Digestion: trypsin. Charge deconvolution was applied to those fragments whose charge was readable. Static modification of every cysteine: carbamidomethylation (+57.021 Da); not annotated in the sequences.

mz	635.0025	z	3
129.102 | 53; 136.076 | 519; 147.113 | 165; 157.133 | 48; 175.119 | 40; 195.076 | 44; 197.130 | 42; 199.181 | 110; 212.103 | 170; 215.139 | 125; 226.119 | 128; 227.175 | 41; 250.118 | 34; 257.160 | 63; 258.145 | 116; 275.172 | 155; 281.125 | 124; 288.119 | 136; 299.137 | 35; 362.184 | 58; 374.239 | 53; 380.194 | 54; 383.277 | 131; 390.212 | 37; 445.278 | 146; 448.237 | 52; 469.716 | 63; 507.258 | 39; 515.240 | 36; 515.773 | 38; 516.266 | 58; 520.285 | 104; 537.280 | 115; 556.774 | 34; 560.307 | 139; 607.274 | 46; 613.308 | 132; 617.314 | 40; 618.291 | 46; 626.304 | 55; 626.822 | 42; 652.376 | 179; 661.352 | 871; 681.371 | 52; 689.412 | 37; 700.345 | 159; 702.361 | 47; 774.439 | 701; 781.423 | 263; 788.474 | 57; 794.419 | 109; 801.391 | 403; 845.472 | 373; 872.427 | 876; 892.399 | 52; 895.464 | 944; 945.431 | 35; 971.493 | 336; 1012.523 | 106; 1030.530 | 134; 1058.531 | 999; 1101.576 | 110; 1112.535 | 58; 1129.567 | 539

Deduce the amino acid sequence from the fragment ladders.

The precursor at m/z 635.0025, charge 3+, has a neutral mass of 1901.986 Da.

y series, read from the C-terminus, starting from water plus a proton (19.018):
y1 147.113: +128.095 = K
y2 275.172: +128.059 = Q
y3 374.239: +99.067 = V
y4 445.278: +71.039 = A
y5 560.307: +115.029 = D
y6 661.352: +101.045 = T
y7 774.439: +113.087 = L/I
y8 845.472: +71.033 = A
Step from the last y ion to MH+: 1057.52 = an open gap

Beginning at a proton (1.007), read the b ions from the N-terminus:
b2 227.175: +226.168 = maybe L/I + L/I
b3 383.277: +156.102 = R
b? 652.376: +269.099 = an open gap
b? 781.423: +129.047 = E
b? 895.464: +114.041 = N
b? 1058.531: +163.067 = Y
b? 1129.567: +71.036 = A

What the steps support is [226.168]R[269.099]ENYALTDAVQK; they leave the rest open. Mass does not tell L from I, so L stands for either.

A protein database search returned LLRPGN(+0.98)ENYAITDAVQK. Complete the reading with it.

226.168 Da is LL, whose residues add up to 226.168.
269.099 Da is PGN(+0.98), whose residues add up to 269.101.
The peptide's calculated mass is 1901.985 Da.

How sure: 95%
Fragment ions: 147.113: y1 | 275.172: y2 | 374.239: y3 | 445.278: y4 | 560.307: y5 | 661.352: y6 | 774.439: y7 | 845.472: y8 | 227.175: b2 | 383.277: b3 | 652.376: b6 | 781.423: b7 | 895.464: b8 | 448.237: b8++ | 1058.531: b9 | 1129.567: b10 | 129.102: y1-H2O | 257.160: y2-H2O | 258.145: y2-NH3 | 617.314: y11-H2O++ | 1112.535: b10-NH3 | 556.774: b10-NH3++ | 613.308: b11-NH3++ | 199.181: a2 | 1030.530: a9 | 1101.576: a10 | 197.130: int IT-H2O | 215.139: int IT | 288.119: int TDA | 136.076: immonium Y